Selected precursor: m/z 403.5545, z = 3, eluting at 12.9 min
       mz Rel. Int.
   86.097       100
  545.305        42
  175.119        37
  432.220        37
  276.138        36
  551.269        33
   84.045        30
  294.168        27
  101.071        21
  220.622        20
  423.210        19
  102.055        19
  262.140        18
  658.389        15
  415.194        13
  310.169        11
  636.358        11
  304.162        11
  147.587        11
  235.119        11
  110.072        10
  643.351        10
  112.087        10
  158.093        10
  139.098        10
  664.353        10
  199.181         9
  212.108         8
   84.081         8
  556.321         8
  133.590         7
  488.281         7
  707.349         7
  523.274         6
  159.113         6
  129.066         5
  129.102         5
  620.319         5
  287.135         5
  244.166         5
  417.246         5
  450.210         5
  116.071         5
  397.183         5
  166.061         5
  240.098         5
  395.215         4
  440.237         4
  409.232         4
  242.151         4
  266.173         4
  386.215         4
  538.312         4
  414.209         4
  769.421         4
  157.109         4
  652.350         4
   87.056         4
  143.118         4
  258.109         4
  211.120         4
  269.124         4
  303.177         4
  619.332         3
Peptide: RHEQLLQER
Certainty: almost certain, 99%
Modified residues: none
Elemental formula: C50H85N19O16
Matched intensity: 72%
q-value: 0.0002
Neutral mass: 1207.642 Da
Fragment annotation: 84.045 [imm E-H2O], 86.097 [imm L/I], 101.071 [imm Q], 102.055 [imm E], 110.072 [imm H], 112.087 [imm R-NH3], 147.587 [b2^2+], 157.109 [y1-H2O], 158.093 [y1-NH3], 175.119 [y1], 212.108 [b3^2+], 240.098 [internal EQ-H2O], 242.151 [internal QL], 258.109 [internal EQ], 266.173 [a2], 276.138 [b4^2+], 287.135 [y2-NH3], 294.168 [b2], 304.162 [y2], 395.215 [a3], 414.209 [y3-H2O], 415.194 [y3-NH3], 423.210 [b3], 432.220 [y3], 523.274 [a4], 545.305 [y4], 551.269 [b4], 636.358 [a5], 658.389 [y5], 664.353 [b5], 769.421 [y6-NH3]
Looks chimeric with: VSGIM(ox)GAR [z=2] - 303.177 [y3], 450.210 [y4], 620.319 [y6], 707.349 [y7]

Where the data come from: Proteins were cut into peptides with trypsin. Fragmentation was carried out by HCD.